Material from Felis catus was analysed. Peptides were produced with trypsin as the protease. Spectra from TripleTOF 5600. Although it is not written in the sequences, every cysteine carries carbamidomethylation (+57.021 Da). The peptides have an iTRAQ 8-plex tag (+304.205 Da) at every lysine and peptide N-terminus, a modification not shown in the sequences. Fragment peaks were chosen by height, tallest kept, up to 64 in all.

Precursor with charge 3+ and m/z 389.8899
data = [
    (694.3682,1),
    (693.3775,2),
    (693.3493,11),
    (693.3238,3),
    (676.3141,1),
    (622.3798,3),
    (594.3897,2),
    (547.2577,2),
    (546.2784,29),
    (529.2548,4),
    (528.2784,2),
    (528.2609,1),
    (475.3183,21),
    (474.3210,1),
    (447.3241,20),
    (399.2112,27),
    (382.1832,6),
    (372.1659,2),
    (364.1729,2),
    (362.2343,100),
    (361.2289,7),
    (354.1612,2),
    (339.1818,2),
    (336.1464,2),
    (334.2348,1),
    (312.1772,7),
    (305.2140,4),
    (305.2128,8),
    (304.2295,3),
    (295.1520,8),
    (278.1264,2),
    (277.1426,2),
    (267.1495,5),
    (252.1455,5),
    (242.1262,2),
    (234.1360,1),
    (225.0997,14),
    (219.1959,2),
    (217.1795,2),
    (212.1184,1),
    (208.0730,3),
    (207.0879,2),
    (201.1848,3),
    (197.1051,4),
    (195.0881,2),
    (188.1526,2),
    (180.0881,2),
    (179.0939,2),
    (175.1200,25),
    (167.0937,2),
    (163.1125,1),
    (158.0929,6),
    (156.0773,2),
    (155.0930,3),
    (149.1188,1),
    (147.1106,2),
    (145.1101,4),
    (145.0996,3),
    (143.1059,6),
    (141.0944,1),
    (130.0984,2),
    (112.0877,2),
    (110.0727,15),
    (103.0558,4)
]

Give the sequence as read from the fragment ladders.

For the precursor at m/z 389.8899 in charge state 3+, the neutral mass is 1166.648 Da.

y ions: C-terminus first, starting mass water plus a proton (19.018):
y1 175.1200: +156.1022 = R
y2 312.1772: +137.0572 = H
y3 399.2112: +87.0340 = S
y4 546.2784: +147.0672 = F
y5 693.3493: +147.0709 = F
Mass difference, last y ion to MH+: 474.31 = a gap (could be A + V, or G + L/I, after taking off the terminal +304.21, in either order)

b ladder, starting at 1.007 for a proton, read from the N-terminus:
b1 362.2343: +361.2270 = G with the terminal +304.21
b2 475.3183: +113.0840 = L/I
b3 622.3798: +147.0615 = F

The peptide matched here is GIFFSHR; its mass is calculated as 1166.650 Da. Telling L from I takes more than these masses.

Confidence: 0.99
Peak labels: imm. H 110.0727, imm. R-NH3 112.0877, y_1-NH3 158.0929, y_1 175.1200, int. SH-CO 197.1051, int. SH-H2O 207.0879, int. SH 225.0997, y_2-NH3 295.1520, intact tag 305.2128, y_2 312.1772, a_1 334.2348, b_1 362.2343, int. FSH 372.1659, y_3-NH3 382.1832, y_3 399.2112, a_2 447.3241, b_2 475.3183, y_4-H2O 528.2609, y_4-NH3 529.2548, y_4 546.2784, a_3 594.3897, b_3 622.3798, y_5-NH3 676.3141, y_5 693.3493